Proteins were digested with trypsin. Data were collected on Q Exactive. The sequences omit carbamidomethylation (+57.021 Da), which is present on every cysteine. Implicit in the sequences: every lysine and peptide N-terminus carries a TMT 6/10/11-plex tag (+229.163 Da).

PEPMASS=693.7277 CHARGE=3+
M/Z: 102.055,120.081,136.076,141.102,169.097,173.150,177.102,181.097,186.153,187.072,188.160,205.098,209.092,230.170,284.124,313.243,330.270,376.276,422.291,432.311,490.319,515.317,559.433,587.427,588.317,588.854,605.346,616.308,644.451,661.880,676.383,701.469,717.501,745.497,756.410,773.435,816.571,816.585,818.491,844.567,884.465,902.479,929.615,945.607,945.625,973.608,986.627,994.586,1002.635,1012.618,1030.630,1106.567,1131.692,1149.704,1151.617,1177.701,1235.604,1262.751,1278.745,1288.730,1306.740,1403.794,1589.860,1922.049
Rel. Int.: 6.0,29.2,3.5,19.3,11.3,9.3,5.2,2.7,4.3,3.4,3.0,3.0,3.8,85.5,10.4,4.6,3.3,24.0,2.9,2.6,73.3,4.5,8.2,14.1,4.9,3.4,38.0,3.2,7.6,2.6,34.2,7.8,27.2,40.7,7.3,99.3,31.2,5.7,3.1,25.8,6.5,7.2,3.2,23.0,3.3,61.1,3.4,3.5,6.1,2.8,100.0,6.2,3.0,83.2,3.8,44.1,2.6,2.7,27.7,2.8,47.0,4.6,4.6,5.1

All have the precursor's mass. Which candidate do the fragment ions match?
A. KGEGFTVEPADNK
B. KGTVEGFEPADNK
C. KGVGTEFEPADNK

KGTVEGFEPADNK, choice B. Match counts for b and y ions: 12 for A, 18 for B and 13 for C.

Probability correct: 0.99
Peak annotations: imm(E) = 102.06; imm(F) = 120.08; internal-PA-CO = 141.10; internal-PA = 169.10; internal-GF-CO = 177.10; internal-EG = 187.07; internal-GF = 205.10; tag ion = 230.17; internal-PAD = 284.12; y(1) = 376.28; y(2) = 490.32; a(1) = 559.43; b(1) = 587.43; y(3)-NH3 = 588.32; y(3) = 605.35; b(2) = 644.45; y(4) = 676.38; a(3) = 717.50; b(3) = 745.50; y(5)-NH3 = 756.41; y(5) = 773.44; a(4) = 816.57; b(4) = 844.57; y(6)-H2O = 884.47; y(6) = 902.48; a(5) = 945.61; b(5) = 973.61; a(6) = 1002.64; b(6)-H2O = 1012.62; b(6) = 1030.63; y(8) = 1106.57; a(7) = 1149.70; b(7) = 1177.70; y(9) = 1235.60; a(8) = 1278.75; b(8)-H2O = 1288.73; b(8) = 1306.74; b(9) = 1403.79; b(11) = 1589.86